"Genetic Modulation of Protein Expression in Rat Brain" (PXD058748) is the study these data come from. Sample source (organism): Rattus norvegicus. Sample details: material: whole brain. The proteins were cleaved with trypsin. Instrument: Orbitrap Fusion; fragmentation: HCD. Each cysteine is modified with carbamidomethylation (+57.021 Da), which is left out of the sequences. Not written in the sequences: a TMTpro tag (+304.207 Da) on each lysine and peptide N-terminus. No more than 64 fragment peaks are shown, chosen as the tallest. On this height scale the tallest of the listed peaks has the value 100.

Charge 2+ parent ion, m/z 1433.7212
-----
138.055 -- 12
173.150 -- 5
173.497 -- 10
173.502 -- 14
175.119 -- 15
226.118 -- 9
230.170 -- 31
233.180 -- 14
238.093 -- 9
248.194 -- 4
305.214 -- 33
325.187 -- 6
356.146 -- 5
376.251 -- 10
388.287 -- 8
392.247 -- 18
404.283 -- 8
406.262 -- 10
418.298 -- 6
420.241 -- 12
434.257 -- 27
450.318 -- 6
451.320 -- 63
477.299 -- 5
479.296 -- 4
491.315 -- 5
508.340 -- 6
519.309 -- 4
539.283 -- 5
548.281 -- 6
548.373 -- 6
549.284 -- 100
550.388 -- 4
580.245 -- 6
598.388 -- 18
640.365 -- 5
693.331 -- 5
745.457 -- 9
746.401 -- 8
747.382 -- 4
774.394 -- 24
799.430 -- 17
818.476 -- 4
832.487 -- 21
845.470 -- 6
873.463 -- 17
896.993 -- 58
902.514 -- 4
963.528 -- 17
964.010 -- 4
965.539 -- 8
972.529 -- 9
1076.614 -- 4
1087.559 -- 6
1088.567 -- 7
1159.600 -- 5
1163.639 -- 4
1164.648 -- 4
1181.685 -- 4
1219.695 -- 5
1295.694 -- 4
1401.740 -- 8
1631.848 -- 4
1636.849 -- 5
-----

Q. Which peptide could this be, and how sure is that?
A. EDPQVVDATENSNSIMSFFK
Chance of being right: 0.99

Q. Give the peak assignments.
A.
- internal-PQ, 226.118
- whole tag, 305.214
- internal-PQV, 325.187
- a1, 406.262
- b1, 434.257
- y1, 451.320
- internal-PQVVD, 539.283
- b2, 549.284
- y2, 598.388
- y3, 745.457
- a4, 746.401
- b4, 774.394
- y4, 832.487
- a5, 845.470
- b5, 873.463
- y5, 963.528
- b6, 972.529
- y6, 1076.614
- b7, 1087.559
- b7+i, 1088.567
- y7, 1163.639
- y7+i, 1164.648

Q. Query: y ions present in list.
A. y1, y2, y3, y4, y5, y6 and y7.

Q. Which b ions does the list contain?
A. b1, b2, b4, b5, b6 and b7.